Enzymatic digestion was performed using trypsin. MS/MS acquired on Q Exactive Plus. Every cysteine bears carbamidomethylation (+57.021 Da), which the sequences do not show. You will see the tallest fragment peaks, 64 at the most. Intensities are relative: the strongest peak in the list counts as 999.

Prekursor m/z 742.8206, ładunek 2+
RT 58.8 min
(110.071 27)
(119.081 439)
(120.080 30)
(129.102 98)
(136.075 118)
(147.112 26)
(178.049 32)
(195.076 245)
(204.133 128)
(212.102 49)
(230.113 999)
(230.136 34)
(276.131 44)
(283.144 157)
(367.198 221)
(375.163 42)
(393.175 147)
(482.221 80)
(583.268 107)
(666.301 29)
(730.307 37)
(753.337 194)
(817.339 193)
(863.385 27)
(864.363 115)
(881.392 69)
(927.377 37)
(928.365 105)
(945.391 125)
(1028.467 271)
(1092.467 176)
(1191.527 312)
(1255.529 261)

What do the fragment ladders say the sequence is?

With m/z 742.8206 and charge 2+, the precursor has a neutral mass of 1483.627 Da.

Reading the y ions from the C-terminus, with water plus a proton (19.018) as the start:
y1 147.112: +128.094 = K
y2 204.133: +57.021 = G
y3 367.198: +163.065 = Y
y4 482.221: +115.023 = D
y5 583.268: +101.047 = T
y6 730.307: +147.039 = M(+15.99)
y7 817.339: +87.032 = S
y8 945.391: +128.052 = Q
y9 1092.467: +147.076 = F
y10 1255.529: +163.062 = Y
Interval from the last y ion to the full peptide (MH+): 229.10 = a gap consistent with Q + T

b series, read from the N-terminus, starting from a proton (1.007):
b2 230.113: +229.106 = a gap consistent with Q + T
b3 393.175: +163.062 = Y

Sequence with mass gaps: {229.106}YFQSM[+15.9949]TDYGK.

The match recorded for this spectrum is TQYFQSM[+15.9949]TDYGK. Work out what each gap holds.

TQ accounts for the 229.106 gap (calc. 229.106).
The peptide's calculated mass is 1483.629 Da.

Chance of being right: 99%
Annotation: 120.080 (immonium F); 129.102 (y1-H2O); 136.075 (immonium Y); 147.112 (y1); 204.133 (y2); 212.102 (b2-H2O); 230.113 (b2); 276.131 (internal-FQ); 367.198 (y3); 375.163 (b3-H2O); 393.175 (b3); 482.221 (y4); 583.268 (y5); 730.307 (y6); 753.337 (y7-CH4SO); 817.339 (y7); 881.392 (y8-CH4SO); 927.377 (y8-H2O); 928.365 (y8-NH3); 945.391 (y8); 1028.467 (y9-CH4SO); 1092.467 (y9); 1191.527 (y10-CH4SO); 1255.529 (y10)